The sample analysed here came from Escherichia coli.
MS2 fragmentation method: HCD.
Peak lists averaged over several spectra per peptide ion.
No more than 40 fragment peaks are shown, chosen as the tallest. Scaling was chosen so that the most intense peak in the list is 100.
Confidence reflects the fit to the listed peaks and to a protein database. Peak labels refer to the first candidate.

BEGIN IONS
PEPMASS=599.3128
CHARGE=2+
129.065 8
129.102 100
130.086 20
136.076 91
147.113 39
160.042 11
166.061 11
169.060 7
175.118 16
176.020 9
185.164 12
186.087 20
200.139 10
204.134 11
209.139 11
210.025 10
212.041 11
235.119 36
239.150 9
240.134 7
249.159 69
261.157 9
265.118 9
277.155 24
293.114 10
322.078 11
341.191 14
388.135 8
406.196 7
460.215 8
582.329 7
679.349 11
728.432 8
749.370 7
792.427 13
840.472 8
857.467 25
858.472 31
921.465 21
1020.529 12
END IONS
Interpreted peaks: 129.102 (y(1)-H2O) | 136.076 (imm(Y)) | 249.159 (a(2)) | 147.113 (y(1)) | 857.467 (y(7)-CH4SO) | 277.155 (b(2)) | 921.465 (y(7)) | 130.086 (y(1)-NH3) | 792.427 (y(6)) | 1020.529 (y(8)-CH4SO) | 679.349 (y(5)) | 728.432 (y(6)-CH4SO) | 406.196 (b(3))
Candidate: LYELEM(+15.99)QKK
Confidence in the match: 99%
Could also be: none in contention
Mods: oxidation on M6 | Elemental formula: C53H88N12O17S | Theoretical neutral mass: 1196.6111 Da | Bond coverage: 4 of 8